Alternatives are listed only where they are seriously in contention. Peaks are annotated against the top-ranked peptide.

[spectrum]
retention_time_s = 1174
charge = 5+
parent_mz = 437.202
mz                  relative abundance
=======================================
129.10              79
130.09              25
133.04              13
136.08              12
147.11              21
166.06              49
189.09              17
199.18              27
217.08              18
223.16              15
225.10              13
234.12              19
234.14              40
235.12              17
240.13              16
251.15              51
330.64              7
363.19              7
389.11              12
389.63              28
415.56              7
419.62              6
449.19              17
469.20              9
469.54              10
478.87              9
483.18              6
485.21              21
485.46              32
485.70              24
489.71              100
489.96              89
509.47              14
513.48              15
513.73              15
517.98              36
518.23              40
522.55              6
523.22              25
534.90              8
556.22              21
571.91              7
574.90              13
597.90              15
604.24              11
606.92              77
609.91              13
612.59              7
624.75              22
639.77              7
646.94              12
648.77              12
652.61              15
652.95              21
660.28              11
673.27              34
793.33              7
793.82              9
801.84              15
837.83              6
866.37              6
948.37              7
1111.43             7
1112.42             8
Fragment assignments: y1 (147.11), y2 (234.14), y3 (363.19), y4 (523.22), y5 (660.28), y5 2+ (330.64), y7 (948.37), y8 (1111.43), y8 2+ (556.22), y9 2+ (624.75), y10 2+ (673.27), y10 3+ (449.19), y12 2+ (801.84), y12 3+ (534.90), y13 2+ (866.37), y14 3+ (606.92), y15 3+ (652.61), y1-H2O (129.10), y1-NH3 (130.09), y12-NH3 2+ (793.33), a2 (199.18), internal HSEE (483.18), Imm-C(cam) (133.04), Imm-Y (136.08), y15 3+ isotope (652.95)
Sequence: IIHSEEKPHYC[Carbamidomethyl]QHC[Carbamidomethyl]ESK 99%
Formula: C92H140N28O30S2
Explained intensity: 40%
Source protein: Zinc finger protein Xfin-like (LOC113504581, A0A7E5WRG6)
Position in protein: 801-817
Neutral mass: 2180.974 Da
Stretches of unproven order: E6-K7, C11-Q12

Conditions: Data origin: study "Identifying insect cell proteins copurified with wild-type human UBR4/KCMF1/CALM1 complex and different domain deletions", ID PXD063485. This sample is of Trichoplusia ni origin. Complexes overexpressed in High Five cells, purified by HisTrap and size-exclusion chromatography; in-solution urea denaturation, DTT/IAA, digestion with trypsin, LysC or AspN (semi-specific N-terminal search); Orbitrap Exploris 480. Recorded for this sample: strain: High Five cells; material: purified recombinant human UBR4/KCMF1/CALM1 complex with copurified insect proteins; extract: HisTrap affinity and size-exclusion purification. Digestion was done with trypsin. Peptides were fragmented with HCD and the spectra were recorded on Orbitrap Exploris 480.